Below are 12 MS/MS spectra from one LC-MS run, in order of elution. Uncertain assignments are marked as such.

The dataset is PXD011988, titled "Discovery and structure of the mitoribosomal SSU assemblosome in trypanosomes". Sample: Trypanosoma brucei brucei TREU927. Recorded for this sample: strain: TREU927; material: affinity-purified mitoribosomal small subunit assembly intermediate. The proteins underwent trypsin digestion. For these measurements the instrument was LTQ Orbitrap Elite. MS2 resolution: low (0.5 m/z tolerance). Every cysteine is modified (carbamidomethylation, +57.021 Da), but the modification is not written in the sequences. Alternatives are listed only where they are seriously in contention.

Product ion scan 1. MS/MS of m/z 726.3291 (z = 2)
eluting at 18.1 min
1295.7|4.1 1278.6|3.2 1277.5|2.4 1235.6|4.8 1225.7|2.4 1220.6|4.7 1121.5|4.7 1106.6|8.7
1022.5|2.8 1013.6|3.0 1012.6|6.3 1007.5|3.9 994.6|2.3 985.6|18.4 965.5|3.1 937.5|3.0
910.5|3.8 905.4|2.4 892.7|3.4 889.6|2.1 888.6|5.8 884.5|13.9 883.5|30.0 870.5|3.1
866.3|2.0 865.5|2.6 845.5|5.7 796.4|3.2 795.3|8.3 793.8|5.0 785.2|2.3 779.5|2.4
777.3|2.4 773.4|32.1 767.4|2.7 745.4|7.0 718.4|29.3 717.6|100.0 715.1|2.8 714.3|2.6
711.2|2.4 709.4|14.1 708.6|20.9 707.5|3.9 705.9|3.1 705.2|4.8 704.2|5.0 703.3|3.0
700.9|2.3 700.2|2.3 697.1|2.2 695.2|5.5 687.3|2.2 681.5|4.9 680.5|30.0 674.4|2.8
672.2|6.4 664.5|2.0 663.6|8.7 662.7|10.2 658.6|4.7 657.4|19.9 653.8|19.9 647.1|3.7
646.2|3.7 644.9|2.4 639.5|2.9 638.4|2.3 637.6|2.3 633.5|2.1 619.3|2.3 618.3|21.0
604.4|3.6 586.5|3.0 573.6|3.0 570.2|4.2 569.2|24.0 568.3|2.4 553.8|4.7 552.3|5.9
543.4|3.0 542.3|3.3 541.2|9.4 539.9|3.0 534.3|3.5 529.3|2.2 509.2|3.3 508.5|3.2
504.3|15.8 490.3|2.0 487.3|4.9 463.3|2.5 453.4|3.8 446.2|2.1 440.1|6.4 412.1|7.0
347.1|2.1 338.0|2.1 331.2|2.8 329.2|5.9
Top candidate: CQEEPEAVGVVGR and a sodium ion in place of a proton (+21.982 Da), position not fixed by the fragments
Est. probability: 0.90
Could also be: none in contention
Source protein: Uncharacterized protein (Tb05.27M3.100, Q57Z82) | Protein's organism: Trypanosoma brucei
Peak assignments: 331.2: y3+, 412.1: a3+, 440.1: b3+, 487.3: y5+, 541.2: a4+, 552.3: b4-NH3+, 569.2: b4+, 570.2: b4+ 13C, 586.5: y6+, 657.4: y7+, 658.6: y7+ 13C, 717.6: p-H2O++, 777.3: b6-H2O+, 795.3: b6+, 796.4: b6+ 13C, 865.5: y9-H2O+, 866.3: b7+, 883.5: y9+, 884.5: y9+ 13C, 965.5: b8+, 994.6: y10-H2O+, 1012.6: y10+, 1013.6: y10+ 13C, 1022.5: b9+, 1121.5: b10+, 1220.6: b11+, 1277.5: b12+

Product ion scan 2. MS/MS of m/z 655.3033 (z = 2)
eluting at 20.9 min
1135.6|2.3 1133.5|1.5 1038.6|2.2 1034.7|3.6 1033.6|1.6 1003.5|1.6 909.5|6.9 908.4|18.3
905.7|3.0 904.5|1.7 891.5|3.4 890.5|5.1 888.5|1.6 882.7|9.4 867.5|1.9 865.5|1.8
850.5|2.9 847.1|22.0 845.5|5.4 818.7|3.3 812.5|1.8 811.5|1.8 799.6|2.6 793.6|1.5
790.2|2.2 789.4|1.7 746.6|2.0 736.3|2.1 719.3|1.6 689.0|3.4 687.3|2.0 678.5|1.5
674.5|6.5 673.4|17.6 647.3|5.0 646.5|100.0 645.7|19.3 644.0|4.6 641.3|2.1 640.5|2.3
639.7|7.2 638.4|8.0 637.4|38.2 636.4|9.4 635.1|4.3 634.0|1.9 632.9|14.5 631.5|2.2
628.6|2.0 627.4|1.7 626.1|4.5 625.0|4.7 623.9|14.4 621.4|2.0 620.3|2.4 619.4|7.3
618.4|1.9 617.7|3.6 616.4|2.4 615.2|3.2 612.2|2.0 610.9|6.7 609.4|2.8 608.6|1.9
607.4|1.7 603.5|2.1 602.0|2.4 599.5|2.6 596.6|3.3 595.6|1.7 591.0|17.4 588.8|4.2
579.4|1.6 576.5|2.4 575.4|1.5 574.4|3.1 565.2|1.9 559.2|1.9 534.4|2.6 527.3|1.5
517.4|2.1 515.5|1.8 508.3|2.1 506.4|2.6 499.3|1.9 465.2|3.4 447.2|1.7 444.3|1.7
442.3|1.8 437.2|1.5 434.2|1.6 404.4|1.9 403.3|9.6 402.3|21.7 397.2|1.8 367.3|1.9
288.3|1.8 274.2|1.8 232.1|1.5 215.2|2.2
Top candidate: ELAEGDVGDAVGR plus a sodium ion in place of a proton (+21.982 Da), site not determined
Est. probability: 0.90
Could also be: none in contention
Source protein: Uncharacterized protein (Tb11.47.0024, Q387C7) | Protein's organism: Trypanosoma brucei
Peak assignments: 215.2: y2-NH3+, 402.3: y4+, 465.2: b4+, 517.4: y5+, 574.4: y6+, 575.4: y6+ 13C, 619.4: b6-H2O+, 620.3: b6-H2O+ 13C, 637.4: b6+, 638.4: b6+ 13C, 646.5: p-H2O++, 673.4: y7+, 674.5: y7+ 13C, 736.3: b7+, 845.5: y9+, 890.5: b9-H2O+, 891.5: b9-H2O+ 13C, 908.4: b9+, 909.5: b9+ 13C, 1135.6: b12+

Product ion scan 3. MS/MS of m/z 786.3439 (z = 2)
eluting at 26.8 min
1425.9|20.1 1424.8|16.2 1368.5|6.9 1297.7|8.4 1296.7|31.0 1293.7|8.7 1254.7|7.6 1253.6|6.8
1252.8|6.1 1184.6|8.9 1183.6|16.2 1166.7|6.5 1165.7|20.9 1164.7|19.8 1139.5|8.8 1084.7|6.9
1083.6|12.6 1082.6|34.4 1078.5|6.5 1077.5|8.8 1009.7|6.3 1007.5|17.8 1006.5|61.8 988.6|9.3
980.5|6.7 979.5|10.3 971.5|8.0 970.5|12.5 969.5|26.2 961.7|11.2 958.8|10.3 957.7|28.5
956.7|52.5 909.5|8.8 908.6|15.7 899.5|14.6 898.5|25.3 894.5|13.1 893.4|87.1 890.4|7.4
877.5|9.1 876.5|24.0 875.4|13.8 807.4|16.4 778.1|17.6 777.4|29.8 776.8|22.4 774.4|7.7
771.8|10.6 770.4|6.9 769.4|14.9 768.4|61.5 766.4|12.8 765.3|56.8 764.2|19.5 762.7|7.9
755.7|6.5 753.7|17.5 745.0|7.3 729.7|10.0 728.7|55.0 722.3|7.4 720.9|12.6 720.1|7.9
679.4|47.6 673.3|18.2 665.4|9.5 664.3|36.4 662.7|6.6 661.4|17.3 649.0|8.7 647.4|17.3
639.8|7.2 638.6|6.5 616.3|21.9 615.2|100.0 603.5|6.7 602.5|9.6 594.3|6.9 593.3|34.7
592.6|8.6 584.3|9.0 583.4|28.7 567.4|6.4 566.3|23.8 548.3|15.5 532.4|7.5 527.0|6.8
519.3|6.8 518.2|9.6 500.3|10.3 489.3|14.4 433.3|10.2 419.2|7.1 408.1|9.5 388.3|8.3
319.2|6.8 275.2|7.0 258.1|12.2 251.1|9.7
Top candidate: MFESAIQTACNN(+0.98)GK
Est. probability: 0.95
Could also be: none in contention
Monoisotopic mass: 1570.6756 Da | Precursor error: -1.5 ppm | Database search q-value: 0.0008 | Source protein: Kinetoplast polyadenylation/uridylation factor 2 (Tb11.01.5980, Q381Z9) | Protein's organism: Trypanosoma brucei
Peak assignments: 251.1: a2+, 319.2: y3+, 408.1: b3+, 433.3: y4+, 548.3: b5-H2O+, 566.3: b5+, 567.4: b5+ 13C, 593.3: y5+, 594.3: y5+ 13C, 647.4: y12++, 661.4: b6-H2O+, 664.3: y6+, 665.4: y6+ 13C, 679.4: b6+, 720.9: y13++, 765.3: y7+, 766.4: y7+ 13C, 777.4: p-H2O++, 807.4: b7+, 875.4: y8-H2O+, 890.4: b8-H2O+, 893.4: y8+, 894.5: y8+ 13C, 908.6: b8+, 909.5: b8+ 13C, 979.5: b9+, 980.5: b9+ 13C, 1006.5: y9+, 1007.5: y9+ 13C, 1077.5: y10+, 1078.5: y10+ 13C, 1139.5: b10+, 1164.7: y11+, 1253.6: b11+, 1293.7: y12+, 1368.5: b12+

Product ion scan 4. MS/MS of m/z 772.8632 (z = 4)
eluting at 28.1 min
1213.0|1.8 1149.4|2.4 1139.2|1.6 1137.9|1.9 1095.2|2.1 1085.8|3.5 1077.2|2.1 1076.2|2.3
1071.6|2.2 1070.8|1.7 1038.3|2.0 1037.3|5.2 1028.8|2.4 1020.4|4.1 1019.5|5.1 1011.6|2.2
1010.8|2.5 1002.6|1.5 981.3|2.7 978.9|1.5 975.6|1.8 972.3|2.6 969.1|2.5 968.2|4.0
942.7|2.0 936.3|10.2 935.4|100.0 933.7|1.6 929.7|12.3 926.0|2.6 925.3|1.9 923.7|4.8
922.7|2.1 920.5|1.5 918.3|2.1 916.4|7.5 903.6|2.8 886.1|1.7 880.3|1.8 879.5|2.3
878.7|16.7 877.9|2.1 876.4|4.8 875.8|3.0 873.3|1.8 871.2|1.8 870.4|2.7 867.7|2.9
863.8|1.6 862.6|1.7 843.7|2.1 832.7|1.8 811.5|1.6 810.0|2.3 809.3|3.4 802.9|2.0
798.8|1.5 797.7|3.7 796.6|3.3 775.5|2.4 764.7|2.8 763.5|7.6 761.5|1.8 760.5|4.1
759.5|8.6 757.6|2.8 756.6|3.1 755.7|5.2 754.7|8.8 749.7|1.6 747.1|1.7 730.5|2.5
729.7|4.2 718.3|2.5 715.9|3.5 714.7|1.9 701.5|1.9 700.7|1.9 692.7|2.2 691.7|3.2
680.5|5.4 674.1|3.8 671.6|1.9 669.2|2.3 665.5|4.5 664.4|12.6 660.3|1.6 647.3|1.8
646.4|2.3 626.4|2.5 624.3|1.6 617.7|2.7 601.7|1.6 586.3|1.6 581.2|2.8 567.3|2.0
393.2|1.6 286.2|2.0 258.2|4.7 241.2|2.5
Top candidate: WVGLN(+0.98)DESNSGSHINQQSTLQQPPDAHK
Est. probability: 0.50
Could also be: WVGLNDESN(+0.98)SGSHINQQSTLQQPPDAHK (prob. 0.30); other (prob. 0.20)
Same sequence; the site is what is uncertain.
Source protein: G domain-containing protein (Tb11.03.0660, Q387K3) | Protein's organism: Trypanosoma brucei
Peak assignments, assuming the first: 258.2: a2+, 286.2: b2+, 664.4: y6+, 665.5: y6+ 13C, 796.6: y14++, 870.4: b16++, 878.7: y24+++, 935.4: y26+++

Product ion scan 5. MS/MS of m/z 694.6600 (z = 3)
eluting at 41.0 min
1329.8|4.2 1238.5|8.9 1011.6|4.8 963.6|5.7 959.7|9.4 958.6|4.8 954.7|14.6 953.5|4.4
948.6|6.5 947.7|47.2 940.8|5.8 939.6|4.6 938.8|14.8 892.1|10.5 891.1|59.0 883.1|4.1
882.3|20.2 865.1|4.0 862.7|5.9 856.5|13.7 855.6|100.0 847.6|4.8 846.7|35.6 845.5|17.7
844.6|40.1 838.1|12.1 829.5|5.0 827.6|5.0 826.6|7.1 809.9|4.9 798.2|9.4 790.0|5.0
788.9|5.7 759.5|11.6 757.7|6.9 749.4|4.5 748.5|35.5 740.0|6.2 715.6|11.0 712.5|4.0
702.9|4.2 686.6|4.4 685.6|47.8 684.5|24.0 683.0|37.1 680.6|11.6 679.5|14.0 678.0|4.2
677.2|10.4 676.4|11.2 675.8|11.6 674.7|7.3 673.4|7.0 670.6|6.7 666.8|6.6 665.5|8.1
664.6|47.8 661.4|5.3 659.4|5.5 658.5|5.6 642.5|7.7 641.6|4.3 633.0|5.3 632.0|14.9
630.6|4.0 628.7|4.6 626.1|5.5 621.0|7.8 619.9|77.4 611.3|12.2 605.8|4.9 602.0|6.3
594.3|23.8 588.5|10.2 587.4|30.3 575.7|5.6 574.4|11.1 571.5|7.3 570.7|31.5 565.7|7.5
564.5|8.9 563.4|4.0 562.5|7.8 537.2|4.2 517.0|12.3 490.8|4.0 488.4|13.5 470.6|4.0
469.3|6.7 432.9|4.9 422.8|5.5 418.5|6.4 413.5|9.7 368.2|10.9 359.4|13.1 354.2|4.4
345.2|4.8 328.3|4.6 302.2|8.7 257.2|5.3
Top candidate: GMLAPVQEVCDEKVEALR, carrying a calcium ion in place of two protons (+37.947 Da) at an undetermined site
Est. probability: 0.90
Could also be: none in contention
Source protein: Uncharacterized protein (Tb10.70.7650, Q38CI0) | Protein's organism: Trypanosoma brucei
Peak assignments: 302.2: b3+, 359.4: y3+, 488.4: y4+, 562.5: b10++, 570.7: y14+++, 587.4: y5+, 588.5: y5+ 13C, 619.9: b11++, 679.5: b7-H2O+, 684.5: b12++ or y11-H2O++, 715.6: y6+, 748.5: b13++, 798.2: b14++ or y13-H2O++, 826.6: y7-H2O+, 844.6: y7+, 845.5: y7+ 13C, 855.6: y14++, 891.1: y15++, 947.7: y16++, 954.7: b17++, 959.7: y8+, 963.6: b9+, 1238.5: b11+

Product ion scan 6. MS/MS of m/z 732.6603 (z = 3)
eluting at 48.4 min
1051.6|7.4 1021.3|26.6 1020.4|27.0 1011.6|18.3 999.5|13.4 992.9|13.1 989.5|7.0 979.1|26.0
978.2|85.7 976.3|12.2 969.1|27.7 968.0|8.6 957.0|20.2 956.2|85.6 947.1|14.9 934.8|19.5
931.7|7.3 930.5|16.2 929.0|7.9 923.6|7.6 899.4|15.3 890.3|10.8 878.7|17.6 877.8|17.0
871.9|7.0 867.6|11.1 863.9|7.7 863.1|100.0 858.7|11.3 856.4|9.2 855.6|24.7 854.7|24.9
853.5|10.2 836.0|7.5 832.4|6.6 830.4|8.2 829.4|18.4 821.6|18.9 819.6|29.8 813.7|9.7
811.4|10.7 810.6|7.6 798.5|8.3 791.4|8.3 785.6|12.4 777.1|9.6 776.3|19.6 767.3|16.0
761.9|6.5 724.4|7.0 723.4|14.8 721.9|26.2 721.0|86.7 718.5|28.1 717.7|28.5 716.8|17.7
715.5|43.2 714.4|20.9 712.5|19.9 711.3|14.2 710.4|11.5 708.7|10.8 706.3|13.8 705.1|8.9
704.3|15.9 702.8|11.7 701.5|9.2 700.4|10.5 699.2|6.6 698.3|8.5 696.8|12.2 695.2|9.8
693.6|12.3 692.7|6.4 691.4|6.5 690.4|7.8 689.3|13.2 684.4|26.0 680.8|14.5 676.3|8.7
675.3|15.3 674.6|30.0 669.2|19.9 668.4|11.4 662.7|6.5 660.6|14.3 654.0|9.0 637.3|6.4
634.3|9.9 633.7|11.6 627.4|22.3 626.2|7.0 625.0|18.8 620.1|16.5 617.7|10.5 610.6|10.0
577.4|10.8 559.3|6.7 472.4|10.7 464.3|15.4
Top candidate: GVEWSDDPASSLTTTYTTSR plus a sodium ion in place of a proton (+21.982 Da), site not determined
Est. probability: 0.90
Could also be: none in contention
Source protein: RNA-editing substrate-binding complex 6 protein domain-containing protein (Tb11.02.5390, Q384R6) | Protein's organism: Trypanosoma brucei
Peak assignments: 464.3: y4+, 472.4: b4+, 559.3: b5+, 577.4: b11++, 627.4: y5+, 693.6: y13++, 761.9: y14++, 785.6: b15++, 811.4: b7+, 819.6: y15++, 829.4: y7+, 830.4: y7+ 13C, 863.1: y16++, 930.5: y8+, 931.7: y8+ 13C, 956.2: y17++, 968.0: b18++, 1011.6: b19++ or y18-H2O++

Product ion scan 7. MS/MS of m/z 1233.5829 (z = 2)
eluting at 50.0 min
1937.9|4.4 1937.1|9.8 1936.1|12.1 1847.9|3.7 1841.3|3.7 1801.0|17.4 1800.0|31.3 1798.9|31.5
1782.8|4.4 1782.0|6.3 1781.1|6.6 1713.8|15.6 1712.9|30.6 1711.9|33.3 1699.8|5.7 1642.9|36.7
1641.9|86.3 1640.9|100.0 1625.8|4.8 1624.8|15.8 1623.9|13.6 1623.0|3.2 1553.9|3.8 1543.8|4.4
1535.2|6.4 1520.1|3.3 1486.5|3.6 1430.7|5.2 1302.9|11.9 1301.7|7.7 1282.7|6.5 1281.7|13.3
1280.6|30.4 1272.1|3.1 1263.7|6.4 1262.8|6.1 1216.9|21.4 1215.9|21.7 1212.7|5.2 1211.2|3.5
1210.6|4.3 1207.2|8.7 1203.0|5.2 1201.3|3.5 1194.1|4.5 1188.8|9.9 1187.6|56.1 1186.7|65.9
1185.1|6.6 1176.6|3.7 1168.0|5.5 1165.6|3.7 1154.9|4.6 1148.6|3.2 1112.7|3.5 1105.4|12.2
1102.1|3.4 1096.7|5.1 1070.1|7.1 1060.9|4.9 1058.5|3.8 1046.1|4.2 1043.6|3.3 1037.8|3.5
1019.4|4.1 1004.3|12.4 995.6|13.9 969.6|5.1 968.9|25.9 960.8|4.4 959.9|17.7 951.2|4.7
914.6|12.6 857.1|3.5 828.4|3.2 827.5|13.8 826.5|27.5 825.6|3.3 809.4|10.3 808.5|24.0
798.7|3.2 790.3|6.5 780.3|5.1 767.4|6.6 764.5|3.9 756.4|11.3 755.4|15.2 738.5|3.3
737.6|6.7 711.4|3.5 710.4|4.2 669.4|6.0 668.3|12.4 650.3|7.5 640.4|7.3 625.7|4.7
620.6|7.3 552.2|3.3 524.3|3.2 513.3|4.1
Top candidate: GTVAMAHSAPNQN(+0.98)GSQFFFNLAR
Est. probability: 0.98
Could also be: none in contention
Monoisotopic mass: 2465.1546 Da | Precursor error: -1.4 ppm | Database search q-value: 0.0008 | Source protein: Peptidyl-prolyl cis-trans isomerase (Tb07.28B13.640, Q57WF8) | Protein's organism: Trypanosoma brucei
Peak assignments: 513.3: b6-H2O+, 620.6: y5+, 640.4: a7+, 650.3: b7-H2O+, 668.3: b7+, 669.4: b7+ 13C, 755.4: b8+, 767.4: y6+, 808.5: b9-H2O+, 809.4: b9-H2O+ 13C, 826.5: b9+, 827.5: b9+ 13C, 914.6: y7+, 968.9: y17++, 1004.3: y18++, 1105.4: y20++, 1112.7: y9-NH3+, 1148.6: b12-NH3+, 1165.6: b12+, 1186.7: y10+, 1187.6: y10+ 13C, 1262.8: b13-H2O+, 1280.6: b13+, 1281.7: b13+ 13C, 1301.7: y11+, 1543.8: y13+, 1623.9: y14-NH3+, 1624.8: y14-NH3+ 13C, 1640.9: y14+, 1641.9: y14+ 13C, 1699.8: b17+, 1711.9: y15+, 1712.9: y15+ 13C, 1798.9: y16+, 1800.0: y16+ 13C, 1936.1: y17+, 1937.1: y17+ 13C

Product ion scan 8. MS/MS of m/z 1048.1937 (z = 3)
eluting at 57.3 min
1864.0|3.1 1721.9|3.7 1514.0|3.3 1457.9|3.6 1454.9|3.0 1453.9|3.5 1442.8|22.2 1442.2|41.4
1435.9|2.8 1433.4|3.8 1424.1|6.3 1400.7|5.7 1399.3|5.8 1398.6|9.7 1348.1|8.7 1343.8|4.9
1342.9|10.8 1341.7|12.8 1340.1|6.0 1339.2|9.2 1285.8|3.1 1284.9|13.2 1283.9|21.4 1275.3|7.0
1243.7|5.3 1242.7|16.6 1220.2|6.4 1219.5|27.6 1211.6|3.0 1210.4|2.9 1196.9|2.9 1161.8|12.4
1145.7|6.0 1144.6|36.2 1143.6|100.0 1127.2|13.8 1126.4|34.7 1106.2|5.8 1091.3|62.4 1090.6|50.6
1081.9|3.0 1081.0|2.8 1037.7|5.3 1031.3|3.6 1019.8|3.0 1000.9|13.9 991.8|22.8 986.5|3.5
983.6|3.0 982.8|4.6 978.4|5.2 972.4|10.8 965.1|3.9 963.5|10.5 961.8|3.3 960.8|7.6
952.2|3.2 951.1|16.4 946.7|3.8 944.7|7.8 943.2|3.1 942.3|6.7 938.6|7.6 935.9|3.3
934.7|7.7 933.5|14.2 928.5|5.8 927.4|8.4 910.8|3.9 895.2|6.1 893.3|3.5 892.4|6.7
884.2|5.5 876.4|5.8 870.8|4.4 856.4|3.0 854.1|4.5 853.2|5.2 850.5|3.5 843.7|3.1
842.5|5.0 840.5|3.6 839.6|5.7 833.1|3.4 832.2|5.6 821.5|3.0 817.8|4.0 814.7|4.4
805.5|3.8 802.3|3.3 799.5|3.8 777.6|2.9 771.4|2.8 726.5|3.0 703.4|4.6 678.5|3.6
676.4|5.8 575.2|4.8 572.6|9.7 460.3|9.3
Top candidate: FISTQEDAAPYTIHNIVVPLGAETN(+0.98)GEVR
Est. probability: 0.90
Could also be: none in contention
Monoisotopic mass: 3141.5619 Da | Precursor error: -0.8 ppm | Source protein: TRUD domain-containing protein (Tb10.389.1490, Q389B8) | Protein's organism: Trypanosoma brucei
Peak assignments: 460.3: y4+, 572.6: y11++, 575.2: y5+, 676.4: y6+, 805.5: y7+, 821.5: b7+, 876.4: y8+, 892.4: b8+, 893.3: b8+ 13C, 933.5: y9+, 951.1: b17++, 963.5: b9+, 991.8: b18-H2O++, 1000.9: b18++, 1090.6: y20++, 1126.4: y21++, 1143.6: y11+, 1144.6: y11+ 13C, 1161.8: y22++, 1219.5: y23++, 1242.7: y12+, 1243.7: y12+ 13C, 1283.9: y24++, 1341.7: y13+, 1348.1: y25++, 1398.6: y26++, 1442.2: y27++

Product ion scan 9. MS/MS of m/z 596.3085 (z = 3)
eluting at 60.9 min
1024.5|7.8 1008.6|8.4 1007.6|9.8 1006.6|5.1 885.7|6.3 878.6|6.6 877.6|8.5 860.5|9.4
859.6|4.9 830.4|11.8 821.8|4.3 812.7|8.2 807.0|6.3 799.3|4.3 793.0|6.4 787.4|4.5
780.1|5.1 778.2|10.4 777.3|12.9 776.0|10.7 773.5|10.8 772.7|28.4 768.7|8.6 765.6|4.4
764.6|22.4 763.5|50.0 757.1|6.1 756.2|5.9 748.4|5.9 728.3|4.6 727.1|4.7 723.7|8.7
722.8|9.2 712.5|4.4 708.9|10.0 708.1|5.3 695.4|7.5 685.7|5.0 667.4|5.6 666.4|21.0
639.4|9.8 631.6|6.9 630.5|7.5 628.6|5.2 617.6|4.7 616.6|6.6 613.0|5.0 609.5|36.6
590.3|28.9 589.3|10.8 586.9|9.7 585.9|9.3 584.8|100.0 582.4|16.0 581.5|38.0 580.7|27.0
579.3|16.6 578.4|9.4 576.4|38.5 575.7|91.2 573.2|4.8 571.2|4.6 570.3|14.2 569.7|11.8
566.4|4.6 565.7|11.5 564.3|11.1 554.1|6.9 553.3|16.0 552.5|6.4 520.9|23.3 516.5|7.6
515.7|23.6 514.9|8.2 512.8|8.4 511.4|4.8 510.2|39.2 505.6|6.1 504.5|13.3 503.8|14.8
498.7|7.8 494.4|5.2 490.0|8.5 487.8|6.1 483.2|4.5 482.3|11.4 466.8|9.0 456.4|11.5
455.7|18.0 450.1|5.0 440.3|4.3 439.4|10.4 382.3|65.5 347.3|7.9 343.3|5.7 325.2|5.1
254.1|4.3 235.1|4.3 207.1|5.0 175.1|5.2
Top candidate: no confident match

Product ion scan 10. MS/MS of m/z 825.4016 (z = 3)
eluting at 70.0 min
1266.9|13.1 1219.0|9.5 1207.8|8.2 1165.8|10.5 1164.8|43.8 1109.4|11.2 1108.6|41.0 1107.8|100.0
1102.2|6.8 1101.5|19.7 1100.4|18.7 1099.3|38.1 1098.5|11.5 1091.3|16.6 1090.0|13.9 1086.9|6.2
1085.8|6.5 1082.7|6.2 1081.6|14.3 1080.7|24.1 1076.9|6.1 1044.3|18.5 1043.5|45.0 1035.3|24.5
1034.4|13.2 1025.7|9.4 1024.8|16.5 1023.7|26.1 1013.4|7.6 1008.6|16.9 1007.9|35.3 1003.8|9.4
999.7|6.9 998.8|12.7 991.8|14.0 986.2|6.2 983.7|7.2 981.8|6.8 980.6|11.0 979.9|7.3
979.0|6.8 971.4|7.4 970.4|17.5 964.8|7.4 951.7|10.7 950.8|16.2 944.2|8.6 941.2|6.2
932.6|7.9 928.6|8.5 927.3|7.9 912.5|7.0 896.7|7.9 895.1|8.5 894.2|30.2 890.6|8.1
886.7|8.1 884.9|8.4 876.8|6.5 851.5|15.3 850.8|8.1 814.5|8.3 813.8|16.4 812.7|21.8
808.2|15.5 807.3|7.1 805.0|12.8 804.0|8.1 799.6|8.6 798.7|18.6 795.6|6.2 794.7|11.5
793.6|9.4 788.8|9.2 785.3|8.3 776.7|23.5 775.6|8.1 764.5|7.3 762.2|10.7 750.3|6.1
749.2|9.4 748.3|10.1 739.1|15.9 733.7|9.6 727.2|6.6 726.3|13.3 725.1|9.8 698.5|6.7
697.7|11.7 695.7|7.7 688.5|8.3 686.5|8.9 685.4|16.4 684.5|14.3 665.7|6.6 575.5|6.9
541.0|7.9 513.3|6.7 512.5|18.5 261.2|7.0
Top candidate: none found

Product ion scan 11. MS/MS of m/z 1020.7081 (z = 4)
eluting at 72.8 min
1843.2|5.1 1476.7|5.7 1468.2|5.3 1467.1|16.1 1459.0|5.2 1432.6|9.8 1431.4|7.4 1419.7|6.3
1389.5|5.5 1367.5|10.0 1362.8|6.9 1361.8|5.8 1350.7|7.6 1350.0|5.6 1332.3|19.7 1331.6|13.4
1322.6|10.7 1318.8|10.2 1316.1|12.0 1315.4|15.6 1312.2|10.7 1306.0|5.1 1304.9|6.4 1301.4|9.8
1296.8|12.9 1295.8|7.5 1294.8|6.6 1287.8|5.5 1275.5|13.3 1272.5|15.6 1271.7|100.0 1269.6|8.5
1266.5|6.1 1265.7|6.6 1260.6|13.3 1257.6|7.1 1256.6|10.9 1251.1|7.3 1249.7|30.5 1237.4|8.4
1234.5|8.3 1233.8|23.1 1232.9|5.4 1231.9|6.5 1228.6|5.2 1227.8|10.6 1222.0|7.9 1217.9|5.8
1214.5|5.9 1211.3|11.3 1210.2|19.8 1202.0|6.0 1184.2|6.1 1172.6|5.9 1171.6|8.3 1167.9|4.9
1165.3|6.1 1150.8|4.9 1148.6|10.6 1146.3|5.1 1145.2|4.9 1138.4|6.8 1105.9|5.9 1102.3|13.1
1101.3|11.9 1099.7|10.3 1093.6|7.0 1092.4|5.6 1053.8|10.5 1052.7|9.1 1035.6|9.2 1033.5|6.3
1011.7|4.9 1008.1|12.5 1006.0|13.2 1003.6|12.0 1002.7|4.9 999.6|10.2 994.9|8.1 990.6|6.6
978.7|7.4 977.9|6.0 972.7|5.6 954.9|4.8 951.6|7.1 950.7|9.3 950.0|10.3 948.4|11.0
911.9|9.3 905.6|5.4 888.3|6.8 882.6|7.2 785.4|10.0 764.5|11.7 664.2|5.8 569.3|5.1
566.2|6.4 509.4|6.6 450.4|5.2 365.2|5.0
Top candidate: no reliable match

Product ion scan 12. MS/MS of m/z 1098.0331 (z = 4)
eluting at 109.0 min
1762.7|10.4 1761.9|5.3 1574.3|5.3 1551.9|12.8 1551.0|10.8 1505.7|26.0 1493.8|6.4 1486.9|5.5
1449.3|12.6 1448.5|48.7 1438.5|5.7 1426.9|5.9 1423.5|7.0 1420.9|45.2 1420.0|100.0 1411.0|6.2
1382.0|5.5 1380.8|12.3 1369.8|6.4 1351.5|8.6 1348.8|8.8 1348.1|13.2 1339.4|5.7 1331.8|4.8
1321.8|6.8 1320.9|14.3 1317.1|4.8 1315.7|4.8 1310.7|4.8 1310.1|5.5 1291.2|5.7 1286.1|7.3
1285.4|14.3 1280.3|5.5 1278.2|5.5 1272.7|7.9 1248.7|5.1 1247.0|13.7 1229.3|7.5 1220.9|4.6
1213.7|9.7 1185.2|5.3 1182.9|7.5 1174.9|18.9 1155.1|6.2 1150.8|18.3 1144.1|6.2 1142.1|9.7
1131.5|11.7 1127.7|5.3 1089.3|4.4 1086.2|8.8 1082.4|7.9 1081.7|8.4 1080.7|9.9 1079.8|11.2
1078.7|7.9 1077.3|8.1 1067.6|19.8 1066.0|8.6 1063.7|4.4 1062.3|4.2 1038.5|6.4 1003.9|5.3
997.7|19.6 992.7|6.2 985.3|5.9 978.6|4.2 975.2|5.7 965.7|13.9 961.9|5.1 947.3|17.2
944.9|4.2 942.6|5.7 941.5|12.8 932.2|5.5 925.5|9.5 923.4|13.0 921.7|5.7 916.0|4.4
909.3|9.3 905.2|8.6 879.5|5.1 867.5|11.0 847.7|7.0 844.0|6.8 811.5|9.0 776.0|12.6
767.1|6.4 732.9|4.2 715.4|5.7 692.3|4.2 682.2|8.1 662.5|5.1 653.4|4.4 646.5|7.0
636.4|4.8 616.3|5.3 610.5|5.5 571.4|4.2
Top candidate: EGSAPWSILGPLTAIGPTAEDTMVWLQQHYGDVDVMSIM(+15.99)R at M+1
Est. probability: 0.60
Could also be: EGSAPWSILGPLTAIGPTAEDTMVWLQQ(+0.98)HYGDVDVM(+15.99)SIMR (prob. 0.10); EGSAPWSILGPLTAIGPTAEDTMVWLQQ(+0.98)HYGDVDVMSIM(+15.99)R (prob. 0.05); EGSAPWSILGPLTAIGPTAEDTMVWLQ(+0.98)QHYGDVDVMSIM(+15.99)R (prob. 0.05); other (prob. 0.20)
Source protein: Uncharacterized protein (Tb09.160.4750, Q38ET1) | Protein's organism: Trypanosoma brucei
Peak assignments, assuming the first: 636.4: y5-NH3+, 653.4: y5+, 715.4: b7+, 867.5: y7+, 923.4: b9-H2O+, 941.5: b9+, 942.6: b9+ 13C, 975.2: b20++, 997.7: y16++ or y26-H2O+++, 1067.6: a11+, 1285.4: y21++, 1291.2: b25++, 1320.9: y22++, 1348.1: b26++, 1348.8: y36+++, 1380.8: b14+, 1382.0: b14+ 13C, 1420.0: y24++, 1448.5: y25++, 1493.8: b15+, 1551.0: b16+, 1551.9: b16+ 13C